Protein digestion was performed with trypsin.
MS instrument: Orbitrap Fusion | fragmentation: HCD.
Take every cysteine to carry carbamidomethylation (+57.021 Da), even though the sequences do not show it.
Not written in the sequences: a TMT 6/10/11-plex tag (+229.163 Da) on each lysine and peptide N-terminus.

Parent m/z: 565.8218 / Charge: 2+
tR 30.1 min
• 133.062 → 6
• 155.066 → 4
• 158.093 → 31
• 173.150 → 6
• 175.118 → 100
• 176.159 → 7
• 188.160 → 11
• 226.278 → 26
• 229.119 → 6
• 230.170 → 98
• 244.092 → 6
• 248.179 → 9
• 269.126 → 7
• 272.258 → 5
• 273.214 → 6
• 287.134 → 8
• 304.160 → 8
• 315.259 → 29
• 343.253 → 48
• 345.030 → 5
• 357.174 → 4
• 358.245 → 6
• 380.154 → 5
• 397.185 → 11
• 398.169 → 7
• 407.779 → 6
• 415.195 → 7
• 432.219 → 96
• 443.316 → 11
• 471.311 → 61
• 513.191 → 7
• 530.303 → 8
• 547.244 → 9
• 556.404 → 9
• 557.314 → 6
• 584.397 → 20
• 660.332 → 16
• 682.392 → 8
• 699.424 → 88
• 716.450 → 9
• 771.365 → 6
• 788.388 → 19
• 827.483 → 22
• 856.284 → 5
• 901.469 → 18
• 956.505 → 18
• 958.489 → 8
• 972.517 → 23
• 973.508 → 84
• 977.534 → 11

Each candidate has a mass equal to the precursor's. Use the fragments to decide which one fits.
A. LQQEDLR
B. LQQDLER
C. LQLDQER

(C)
b and y ions that find a matching peak: 5 for A, 7 for B and 11 for C.

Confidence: firm, 99%
Peak identities: 158.093 is y1-NH3+ | 175.118 is y1+ | 229.119 is internal LD | 230.170 is tag ion | 244.092 is internal DQ | 287.134 is y2-NH3+ | 304.160 is y2+ | 315.259 is a1+ | 343.253 is b1+ | 357.174 is internal QLD | 415.195 is y3-NH3+ | 432.219 is y3+ | 443.316 is a2+ | 471.311 is b2+ | 547.244 is y4+ | 556.404 is a3+ | 557.314 is parent-NH3++ | 584.397 is b3+ | 660.332 is y5+ | 682.392 is b4-NH3+ | 699.424 is b4+ | 771.365 is y6-NH3+ | 788.388 is y6+ | 827.483 is b5+